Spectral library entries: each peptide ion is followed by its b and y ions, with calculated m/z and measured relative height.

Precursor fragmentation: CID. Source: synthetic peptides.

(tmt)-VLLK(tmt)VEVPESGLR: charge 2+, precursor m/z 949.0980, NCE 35
329.239(2300) = b(1)
345.224(200) = y(3)
432.257(4800) = y(4)
442.323(3201) = b(2)
443.735(400) = y(8)^2
555.407(1600) = b(3)
561.299(400) = y(5)
570.891(1300) = b(6)^2
620.426(1500) = b(7)^2
658.352(7900) = y(6)
668.952(200) = b(8)^2
671.898(1000) = y(10)^2
728.440(1500) = y(11)^2
733.473(300) = b(9)^2
757.420(9102) = y(7)
776.989(300) = b(10)^2
784.982(4900) = y(12)^2
805.500(900) = b(11)^2
862.042(1801) = b(12)^2
886.463(3401) = y(8)
912.665(5698) = b(4)
985.531(4600) = y(9)
1011.733(3201) = b(5)
1140.776(10000) = b(6)
1239.844(8901) = b(7)
1336.897(100) = b(8)
1342.789(3899) = y(10)
1455.873(2400) = y(11)
1465.939(4500) = b(9)
1552.971(300) = b(10)
1568.957(4299) = y(12)
1609.993(300) = b(11)
1723.077(1801) = b(12)

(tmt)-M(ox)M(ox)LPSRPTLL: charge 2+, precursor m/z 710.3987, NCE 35
489.259(5000) = b(6)^2
588.309(10000) = b(8)^2
637.325(10000) = b(3)
644.851(10000) = b(9)^2
783.472(10000) = y(7)

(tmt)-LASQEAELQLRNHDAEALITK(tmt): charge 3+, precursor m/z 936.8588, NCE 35
343.254(1333) = b(1)
376.276(3333) = y(1)
414.291(667) = b(2)
477.323(2000) = y(2)
590.407(2000) = y(3)
629.382(667) = b(4)
703.492(1333) = y(4)
734.920(2000) = b(11)^2
748.923(667) = y(11)^2
758.425(2000) = b(5)
774.529(2666) = y(5)
791.941(1333) = b(12)^2
805.465(667) = y(12)^2
829.462(2666) = b(6)
860.471(2000) = b(13)^2
869.494(1333) = y(13)^2
903.571(2666) = y(6)
917.984(10000) = b(14)^2
926.036(2000) = y(14)^2
953.503(667) = b(15)^2
958.504(2000) = b(7)
974.608(10000) = y(7)
1018.024(3333) = b(16)^2
1026.076(1333) = y(16)^2
1053.542(3333) = b(17)^2
1071.588(667) = b(8)
1089.635(1333) = y(8)
1090.597(2000) = y(17)^2
1110.084(3999) = b(18)^2
1154.627(1333) = y(18)^2
1166.627(2000) = b(19)^2
1198.143(1333) = y(19)^2
1199.647(1333) = b(9)
1217.150(2000) = b(20)^2
1226.694(1333) = y(9)
1233.661(2666) = y(20)^2
1312.731(667) = b(10)
1340.737(1333) = y(10)

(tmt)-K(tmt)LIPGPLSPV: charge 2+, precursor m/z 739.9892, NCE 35
215.139(200) = y(2)
302.171(200) = y(3)
484.339(300) = b(5)^2
512.308(200) = y(5)
532.865(200) = b(6)^2
587.428(200) = b(1)
589.407(2600) = b(7)^2
632.923(10000) = b(8)^2
666.382(3201) = y(7)
681.450(200) = b(9)^2
700.512(600) = b(2)
779.466(200) = y(8)
813.596(5098) = b(3)
967.670(400) = b(5)
1177.807(500) = b(7)
1264.839(1200) = b(8)

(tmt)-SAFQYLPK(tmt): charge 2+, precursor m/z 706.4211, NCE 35
317.202(900) = b(1)
376.276(1500) = y(1)
388.239(1200) = b(2)
473.328(10000) = y(2)
535.308(1500) = b(3)
586.413(1400) = y(3)
663.366(3000) = b(4)
749.476(1500) = y(4)
826.430(4199) = b(5)
877.534(800) = y(5)
939.514(5200) = b(6)
1024.603(800) = y(6)
1095.640(500) = y(7)

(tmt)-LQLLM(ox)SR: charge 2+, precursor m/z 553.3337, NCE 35
175.119(200) = y(1)
262.151(600) = y(2)
343.254(1500) = b(1)
382.210(200) = y(6)^2
409.186(300) = y(3)
471.313(1400) = b(2)
522.270(10000) = y(4)
584.397(1000) = b(3)
635.354(300) = y(5)
697.481(2200) = b(4)
763.413(2000) = y(6)
844.516(1500) = b(5)
931.548(800) = b(6)